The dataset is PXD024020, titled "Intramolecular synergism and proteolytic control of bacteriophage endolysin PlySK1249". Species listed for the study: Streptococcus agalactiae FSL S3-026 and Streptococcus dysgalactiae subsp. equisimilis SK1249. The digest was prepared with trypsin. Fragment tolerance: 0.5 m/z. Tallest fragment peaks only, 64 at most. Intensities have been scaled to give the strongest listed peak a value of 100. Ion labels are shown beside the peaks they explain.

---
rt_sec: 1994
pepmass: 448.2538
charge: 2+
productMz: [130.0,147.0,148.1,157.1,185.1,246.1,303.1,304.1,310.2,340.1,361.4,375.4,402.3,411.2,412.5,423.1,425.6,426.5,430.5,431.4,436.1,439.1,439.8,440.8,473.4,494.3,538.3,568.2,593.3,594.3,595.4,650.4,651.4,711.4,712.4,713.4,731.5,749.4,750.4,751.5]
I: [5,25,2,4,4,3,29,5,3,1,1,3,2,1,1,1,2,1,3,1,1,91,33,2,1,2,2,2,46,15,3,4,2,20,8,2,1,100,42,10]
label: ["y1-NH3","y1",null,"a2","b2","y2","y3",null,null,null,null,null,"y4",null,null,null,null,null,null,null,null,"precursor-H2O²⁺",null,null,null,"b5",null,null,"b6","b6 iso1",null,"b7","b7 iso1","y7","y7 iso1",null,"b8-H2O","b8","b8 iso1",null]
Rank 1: AITHAVGVQ
Confidence in the match: high
Other possibilities: nothing close
Formula: C39H66N12O12
Calculated mass: 894.4923 Da
Mass error: +0.8 ppm
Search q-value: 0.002
Measured neutral mass: 894.493 Da
Cleavage: one end was not made by the enzyme
Order not fixed by the main ion series: A1-I2, T3-A5